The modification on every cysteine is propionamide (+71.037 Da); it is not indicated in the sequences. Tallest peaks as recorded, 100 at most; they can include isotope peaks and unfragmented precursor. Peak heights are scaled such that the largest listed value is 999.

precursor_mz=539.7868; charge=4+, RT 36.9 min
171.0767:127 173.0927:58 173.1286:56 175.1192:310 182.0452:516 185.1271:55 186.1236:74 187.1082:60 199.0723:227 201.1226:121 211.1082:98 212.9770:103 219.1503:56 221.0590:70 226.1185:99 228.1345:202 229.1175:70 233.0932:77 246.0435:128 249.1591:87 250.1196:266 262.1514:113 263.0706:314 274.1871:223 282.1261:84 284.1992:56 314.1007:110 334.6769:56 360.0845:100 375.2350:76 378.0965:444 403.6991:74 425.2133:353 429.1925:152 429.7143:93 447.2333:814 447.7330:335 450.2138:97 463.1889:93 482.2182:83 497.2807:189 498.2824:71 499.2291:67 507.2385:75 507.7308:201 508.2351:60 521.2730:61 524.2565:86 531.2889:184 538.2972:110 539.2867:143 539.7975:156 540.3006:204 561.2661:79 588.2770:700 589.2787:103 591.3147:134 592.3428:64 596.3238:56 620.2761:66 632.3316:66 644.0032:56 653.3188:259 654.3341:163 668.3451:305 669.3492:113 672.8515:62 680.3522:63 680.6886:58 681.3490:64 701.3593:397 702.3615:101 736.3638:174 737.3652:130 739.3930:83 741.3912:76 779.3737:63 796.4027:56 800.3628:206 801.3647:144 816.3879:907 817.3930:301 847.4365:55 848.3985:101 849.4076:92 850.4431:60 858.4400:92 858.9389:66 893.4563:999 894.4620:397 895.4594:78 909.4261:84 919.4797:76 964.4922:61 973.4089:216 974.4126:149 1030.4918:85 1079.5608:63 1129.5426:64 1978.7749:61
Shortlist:
* VQNVHTGLDLSVPQHQEVR, 0.99
Modifications: none | Precursor error: +2.2 ppm | Matched intensity: 32% | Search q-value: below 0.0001 | Observed mass: 2155.118 Da | Order not shown by the fragments: V1-Q2, N3-V4, H5-T6, S11-V12, Q16-E17
Peak assignments: y(1) at 175.1192, b(2)-NH3 at 211.1082, b(2) at 228.1345, y(2) at 274.1871, y(5)^2+ at 334.6769, y(7)^2+ at 447.2333, y(7)^2+ 13C at 447.7330, y(4) at 531.2889, internal PQHQE at 620.2761, b(12)^2+ at 632.3316, y(11)^2+ at 654.3341, y(5) at 668.3451, y(5) 13C at 669.3492, b(7) at 736.3638, b(7) 13C at 737.3652, y(13)^2+ at 739.3930, y(6)-NH3 at 779.3737, y(6) at 796.4027, y(15)^2+ at 858.4400, y(15)^2+ 13C at 858.9389, y(7) at 893.4563, y(7) 13C at 894.4620, y(7) 13C2 at 895.4594, b(9) at 964.4922, y(9) at 1079.5608
Likely also present: DM[Oxidation]DLYSYR [z=2] - b(2) at 263.0706, b(3) at 378.0965, y(3) at 425.2133, y(4) at 588.2770, y(5) at 701.3593, y(6) at 816.3879

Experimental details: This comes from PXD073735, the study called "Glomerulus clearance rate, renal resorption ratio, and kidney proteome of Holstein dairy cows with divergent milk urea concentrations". Biological source: Bos taurus. The digestion used trypsin. The data come from Q Exactive HF.